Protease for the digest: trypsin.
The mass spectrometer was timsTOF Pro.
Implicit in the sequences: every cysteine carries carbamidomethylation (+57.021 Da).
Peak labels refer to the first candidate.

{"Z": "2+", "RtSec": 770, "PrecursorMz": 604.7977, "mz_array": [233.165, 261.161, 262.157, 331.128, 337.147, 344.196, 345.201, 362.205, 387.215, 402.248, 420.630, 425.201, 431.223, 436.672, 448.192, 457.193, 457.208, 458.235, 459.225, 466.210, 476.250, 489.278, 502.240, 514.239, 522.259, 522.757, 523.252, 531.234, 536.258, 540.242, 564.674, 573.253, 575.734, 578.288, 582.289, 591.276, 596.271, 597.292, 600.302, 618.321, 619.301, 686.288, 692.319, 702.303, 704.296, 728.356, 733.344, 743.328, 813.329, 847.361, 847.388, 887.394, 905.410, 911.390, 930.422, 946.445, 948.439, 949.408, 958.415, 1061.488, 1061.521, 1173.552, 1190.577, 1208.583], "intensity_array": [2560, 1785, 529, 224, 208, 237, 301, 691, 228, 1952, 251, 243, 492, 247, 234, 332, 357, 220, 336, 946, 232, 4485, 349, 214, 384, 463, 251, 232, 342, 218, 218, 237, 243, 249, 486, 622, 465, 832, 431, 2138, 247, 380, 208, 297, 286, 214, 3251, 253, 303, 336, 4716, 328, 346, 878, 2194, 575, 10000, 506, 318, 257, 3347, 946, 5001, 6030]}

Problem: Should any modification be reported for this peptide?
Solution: No.

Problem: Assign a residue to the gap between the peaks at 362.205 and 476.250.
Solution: Here the gap is 114.045, a match for asparagine (N) with its residue mass of 114.043.

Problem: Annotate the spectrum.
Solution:
y4 402.248
y5 +S 489.278
y6 +E 618.321
y7 +D 733.344
y8 +N 847.388
y9 +T 948.439
y10 +L 1061.521
b2 +FL 261.161
b3 +T 362.205
b4 +N 476.250
b5 +D 591.276
y6-18 600.302
y9-18 930.422
y9-17^2 466.210
y10-18^2 522.259
y10-17^2 522.757
b3-18 344.196
b4-18 458.235
b4-17 459.225
b6-18 702.303
b8-17 847.361
a2 233.165
prec 1208.583

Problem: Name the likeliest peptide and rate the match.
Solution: FLTNDESGGLR (0.99)

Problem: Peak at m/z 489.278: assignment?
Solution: The peak at m/z 489.278 is assigned to y5, which represents the last 5 residues (SGGLR), charge 1+.

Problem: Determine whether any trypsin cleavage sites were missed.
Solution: Zero.

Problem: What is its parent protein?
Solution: Putative oligopeptide transporter YGL114W (YGL114W, P53134), residues 116 to 126.